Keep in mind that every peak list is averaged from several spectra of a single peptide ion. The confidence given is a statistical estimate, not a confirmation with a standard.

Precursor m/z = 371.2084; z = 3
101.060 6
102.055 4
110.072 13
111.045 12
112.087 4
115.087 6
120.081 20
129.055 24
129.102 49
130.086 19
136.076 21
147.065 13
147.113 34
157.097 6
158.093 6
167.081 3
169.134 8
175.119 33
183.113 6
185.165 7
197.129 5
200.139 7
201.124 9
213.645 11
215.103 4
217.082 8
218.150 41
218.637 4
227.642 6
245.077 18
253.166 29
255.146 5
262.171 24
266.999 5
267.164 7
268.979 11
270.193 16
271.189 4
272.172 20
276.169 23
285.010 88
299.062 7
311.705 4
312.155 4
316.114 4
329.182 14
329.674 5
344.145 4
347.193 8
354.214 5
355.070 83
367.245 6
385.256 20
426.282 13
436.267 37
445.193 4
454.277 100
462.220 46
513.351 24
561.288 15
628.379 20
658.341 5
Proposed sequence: LRPSPVDEAK - very strong, 99%
PTMs: none
Elemental formula: C48H82N14O16
Share of listed intensity explained: 56%
Bond coverage: 8 of 9
From protein: Phosphoenolpyruvate carboxylase (ppc, P00864)
Taxon: Escherichia coli
Residues whose order the peaks leave open: L1-R2
Labelled peaks: {"y1": 147.113, "y2": 218.150, "y3": 347.193, "y4": 462.220, "y5": 561.288, "y6": 658.341, "y6++": 329.674, "b2": 270.193, "b3": 367.245, "b4": 454.277, "b4++": 227.642, "b5++": 276.169, "y1-H2O": 129.102, "y1-NH3": 130.086, "y2-H2O": 200.139, "y2-NH3": 201.124, "y3-H2O": 329.182, "y4-NH3": 445.193, "b2-NH3": 253.166, "b3-H2O++": 175.119, "b4-H2O": 436.267, "b4-H2O++": 218.637, "b5-H2O++": 267.164, "a4": 426.282, "PV-CO internal": 169.134, "PV internal": 197.129, "VD internal": 215.103, "DE-CO internal": 217.082, "DE internal": 245.077, "PVD internal": 312.155, "DEA internal": 316.114, "VDE internal": 344.145, "Imm-E": 102.055, "Imm-R-NH3": 112.087}

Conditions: Source species: Escherichia coli. Precursor fragmentation: HCD.